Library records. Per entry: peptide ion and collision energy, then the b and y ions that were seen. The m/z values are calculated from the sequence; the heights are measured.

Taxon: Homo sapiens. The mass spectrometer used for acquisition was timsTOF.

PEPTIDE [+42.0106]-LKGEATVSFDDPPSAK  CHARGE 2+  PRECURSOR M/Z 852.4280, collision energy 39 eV
284.197   36% b2
470.261   32% b4
499.287   100% y5
541.298   50% b5
614.314   23% y6
642.346   38% b6
729.341   26% y7
741.414   23% b7
828.446   23% b8
963.442   22% y9
975.515   23% b9
1062.510   30% y10
1090.542   19% b10
1163.558   15% y11
1205.568   38% b11
1234.595   30% y12
1363.638   33% y13
1420.659   32% y14

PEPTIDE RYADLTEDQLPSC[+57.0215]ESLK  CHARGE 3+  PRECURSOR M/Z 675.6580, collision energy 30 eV
347.229   9% y3
391.209   21% b3
410.697   17% y7++
425.209   19% b7++
467.239   18% y8++
476.271   9% y4
482.722   28% b8++
506.236   13% b4
546.751   13% b9++
588.782   15% y10++
603.293   15% b10++
619.320   4% b5
636.302   8% y5
720.367   13% b6
723.334   10% y6
820.387   100% y7
849.410   18% b7
933.471   6% y8
964.437   5% b8
1092.496   6% b9
1176.557   8% y10
1205.580   4% b10

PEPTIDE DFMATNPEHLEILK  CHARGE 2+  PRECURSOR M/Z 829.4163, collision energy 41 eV
260.197   56% y2
263.103   57% b2
373.281   94% y3
394.143   51% b3
465.180   51% b4
502.324   69% y4
566.228   30% b5
615.408   57% y5
752.466   51% y6
777.324   55% b7
881.509   37% y7
978.562   100% y8
1043.425   32% b9
1092.605   32% y9
1193.652   31% y10
1264.690   26% y11
1285.552   40% b11
1395.730   55% y12
1398.636   27% b12

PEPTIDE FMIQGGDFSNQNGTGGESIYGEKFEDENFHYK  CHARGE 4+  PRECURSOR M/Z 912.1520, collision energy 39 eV
279.116   56% b2
749.329   16% b7
837.389   16% y6
896.397   54% b8
909.920   53% y14++
983.429   14% b9
1046.468   45% y17++
1074.979   28% y18++
1081.458   22% y8
1097.472   28% b10
1125.503   100% y19++
1154.014   29% y20++
1225.531   12% b11
1375.602   23% y24++

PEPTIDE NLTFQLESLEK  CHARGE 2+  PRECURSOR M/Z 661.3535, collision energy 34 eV
329.182   72% b3
389.239   56% y3
476.250   41% b4
476.271   42% y4
604.309   28% b5
605.314   37% y5
718.398   19% y6
846.436   70% b7
846.457   36% y7
933.468   71% b8
993.525   100% y8
1046.552   17% b9
1094.573   61% y9

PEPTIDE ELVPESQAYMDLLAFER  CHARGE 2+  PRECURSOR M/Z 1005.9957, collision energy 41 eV
243.134   66% b2
304.162   26% y2
342.202   31% b3
439.255   23% b4
451.230   61% y3
522.267   100% y4
568.298   22% b5
635.351   47% y5
655.330   22% b6
748.435   33% y6
783.388   34% b7
854.425   40% b8
863.462   31% y7
994.503   37% y8
1017.489   33% b9
1148.529   27% b10
1157.566   29% y9
1228.603   33% y10
1263.556   18% b11
1356.662   29% y11
1376.640   12% b12
1443.694   18% y12
1489.724   27% b13
1572.736   27% y13
1669.789   20% y14

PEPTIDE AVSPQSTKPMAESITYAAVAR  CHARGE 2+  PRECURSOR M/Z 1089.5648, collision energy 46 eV
487.299   52% y5
570.288   100% b6
799.431   58% b8
1080.568   40% y10
1507.794   75% y14

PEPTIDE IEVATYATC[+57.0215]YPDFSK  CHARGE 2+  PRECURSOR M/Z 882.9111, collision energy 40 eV
243.134   33% b2
342.202   64% b3
381.213   38% y3
413.239   36% b4
496.240   36% y4
514.287   100% b5
593.293   96% y5
677.350   47% b6
748.388   43% b7
756.356   34% y6
849.435   61% b8
916.387   47% y7
1009.466   23% b9
1017.435   46% y8
1088.472   33% y9
1172.529   47% b10
1251.535   37% y10
1269.582   21% b11
1352.583   32% y11
1423.620   19% y12

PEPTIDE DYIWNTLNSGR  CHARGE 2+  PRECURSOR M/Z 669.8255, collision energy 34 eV
232.140   8% y2
279.098   51% b2
319.172   13% y3
392.182   25% b3
433.215   20% y4
546.299   49% y5
578.261   18% b4
647.347   73% y6
692.304   6% b5
761.390   100% y7
793.352   11% b6
906.436   4% b7
947.469   98% y8
1020.479   6% b8
1060.553   16% y9
1107.510   5% b9

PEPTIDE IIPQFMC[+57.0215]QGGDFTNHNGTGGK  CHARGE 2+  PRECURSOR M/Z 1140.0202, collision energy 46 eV
452.287   100% b4
533.268   50% y6
730.396   41% b6
1032.486   79% y10
1132.528   56% b10
1147.513   83% y11
1261.556   73% y13
1389.614   39% y14
1549.645   29% y15